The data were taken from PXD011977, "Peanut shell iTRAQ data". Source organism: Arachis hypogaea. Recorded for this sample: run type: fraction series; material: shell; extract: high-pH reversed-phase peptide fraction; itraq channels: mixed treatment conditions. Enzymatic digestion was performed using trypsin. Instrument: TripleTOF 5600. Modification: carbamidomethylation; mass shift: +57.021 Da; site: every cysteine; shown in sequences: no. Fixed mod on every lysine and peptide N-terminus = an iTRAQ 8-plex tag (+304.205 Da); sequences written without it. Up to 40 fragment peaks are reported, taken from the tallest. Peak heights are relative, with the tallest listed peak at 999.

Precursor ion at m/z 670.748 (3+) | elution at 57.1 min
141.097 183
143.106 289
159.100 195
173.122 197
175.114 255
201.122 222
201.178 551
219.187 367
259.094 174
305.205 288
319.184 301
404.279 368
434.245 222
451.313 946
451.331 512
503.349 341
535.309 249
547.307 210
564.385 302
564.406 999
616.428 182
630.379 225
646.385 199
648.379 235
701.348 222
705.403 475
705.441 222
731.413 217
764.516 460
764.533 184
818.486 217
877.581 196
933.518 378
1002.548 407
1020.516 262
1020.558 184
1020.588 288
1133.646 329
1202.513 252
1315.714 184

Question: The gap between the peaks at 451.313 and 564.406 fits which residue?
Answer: Observed difference: 113.093. Matching residue: leucine or isoleucine (L/I). Residue mass: 113.084.

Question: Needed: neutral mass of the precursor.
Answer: 2009.222 Da, the result of (m/z minus 1.00728) times 3.

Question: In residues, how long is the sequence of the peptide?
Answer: The peptide has 13 residues.

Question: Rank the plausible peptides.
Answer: ETIGLDSLISILK
Match probability: 99%
Other possibilities: none

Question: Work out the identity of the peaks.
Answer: 201.12 = int SL, 451.31 = y1, 535.31 = b2, 564.41 = y2, 630.38 = b3-H2O, 648.38 = b3, 705.40 = b4, 764.52 = y4, 818.49 = b5, 933.52 = b6, 1002.55 = b7-H2O, 1020.56 = b7, 1133.65 = b8

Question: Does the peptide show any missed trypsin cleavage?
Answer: No, none.